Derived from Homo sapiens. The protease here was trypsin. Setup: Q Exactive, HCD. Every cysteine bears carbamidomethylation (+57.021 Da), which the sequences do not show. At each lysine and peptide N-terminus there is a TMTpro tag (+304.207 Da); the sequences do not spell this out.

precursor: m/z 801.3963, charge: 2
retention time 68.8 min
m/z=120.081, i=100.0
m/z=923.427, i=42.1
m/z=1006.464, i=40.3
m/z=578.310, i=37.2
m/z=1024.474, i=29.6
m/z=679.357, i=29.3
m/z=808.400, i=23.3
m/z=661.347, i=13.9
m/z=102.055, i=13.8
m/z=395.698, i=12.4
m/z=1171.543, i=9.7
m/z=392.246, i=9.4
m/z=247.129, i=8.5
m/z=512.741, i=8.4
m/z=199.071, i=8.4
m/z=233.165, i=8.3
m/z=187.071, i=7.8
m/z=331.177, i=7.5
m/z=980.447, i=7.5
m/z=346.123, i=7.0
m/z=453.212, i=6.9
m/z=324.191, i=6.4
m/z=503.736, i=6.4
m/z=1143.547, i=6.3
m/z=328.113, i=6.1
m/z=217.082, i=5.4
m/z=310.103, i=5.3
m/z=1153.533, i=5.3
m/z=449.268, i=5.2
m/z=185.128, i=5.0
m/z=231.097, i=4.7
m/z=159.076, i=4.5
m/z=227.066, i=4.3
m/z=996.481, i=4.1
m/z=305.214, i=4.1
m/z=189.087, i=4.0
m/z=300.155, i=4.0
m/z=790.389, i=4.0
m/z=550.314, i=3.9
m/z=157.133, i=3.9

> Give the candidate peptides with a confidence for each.
SGETEDTFIADL (prob. 0.99)

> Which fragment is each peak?
102.055 (immonium E), 120.081 (immonium F), 157.133 (int. IA-CO), 159.076 (int. GE-CO), 185.128 (int. IA), 187.071 (int. GE), 189.087 (int. DT-CO), 199.071 (int. DT-H2O), 217.082 (int. DT), 231.097 (int. ET), 247.129 (y2), 300.155 (y3-H2O), 305.214 (tag ion), 328.113 (int. TED-H2O), 346.123 (int. TED), 392.246 (b1), 449.268 (b2), 550.314 (a3), 578.310 (b3), 661.347 (b4-H2O), 679.357 (b4), 790.389 (b5-H2O), 808.400 (b5), 923.427 (b6), 996.481 (a7), 1006.464 (b7-H2O), 1024.474 (b7), 1143.547 (a8), 1153.533 (y10), 1171.543 (b8)

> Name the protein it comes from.
Gamma-enolase (ENO2, P09104), residues 373 to 384 (not unique: other genes encoding it, 3).

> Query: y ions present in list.
y2 and y10.

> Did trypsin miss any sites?
None.